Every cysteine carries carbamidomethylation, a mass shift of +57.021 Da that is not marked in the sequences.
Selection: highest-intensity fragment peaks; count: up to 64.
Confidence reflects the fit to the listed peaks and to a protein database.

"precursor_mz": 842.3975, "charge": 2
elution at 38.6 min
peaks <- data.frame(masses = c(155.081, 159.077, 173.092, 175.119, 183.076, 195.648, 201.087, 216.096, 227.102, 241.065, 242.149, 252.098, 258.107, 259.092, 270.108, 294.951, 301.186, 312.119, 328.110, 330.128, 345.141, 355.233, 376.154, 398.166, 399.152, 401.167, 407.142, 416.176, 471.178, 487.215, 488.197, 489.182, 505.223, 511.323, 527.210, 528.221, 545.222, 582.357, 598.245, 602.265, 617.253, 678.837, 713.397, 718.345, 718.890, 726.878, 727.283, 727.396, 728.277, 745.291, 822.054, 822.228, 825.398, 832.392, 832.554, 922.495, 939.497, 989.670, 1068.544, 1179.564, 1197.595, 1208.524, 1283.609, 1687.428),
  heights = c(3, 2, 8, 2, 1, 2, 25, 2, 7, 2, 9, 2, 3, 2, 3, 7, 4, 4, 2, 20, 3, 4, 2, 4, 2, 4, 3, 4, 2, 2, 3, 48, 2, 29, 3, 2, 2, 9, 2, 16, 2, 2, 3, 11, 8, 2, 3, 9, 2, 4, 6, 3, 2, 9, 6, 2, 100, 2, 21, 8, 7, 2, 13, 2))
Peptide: AEEASQEPEMAPLGPK (confident)
Intensity explained: 60%
From protein: Amyloid beta precursor protein binding family B member 1 (APBB1, O00213)
Residues: 96-111
Order not shown by the fragments: A1-E2, P8-E9, P12-L13, G14-K16
Peak annotations:
int GP 155.081
int AS 159.077
a2 173.092
b2-18 183.076
b2 201.087
int SQ 216.096
int EP 227.102
int QE 258.107
int EE 259.092
y3 301.186
b3-18 312.119
b3 330.128
int SQE 345.141
b4 401.167
int EASQ 416.176
b5 488.197
y5 511.323
y6 582.357
b6-18 598.245
y7 713.397
b7-18 727.283
b7-17 728.277
b7 745.291
y9 939.497
y10 1068.544
y11-17 1179.564
y12 1283.609

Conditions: The analysed material came from Homo sapiens. Ions fragmented via HCD.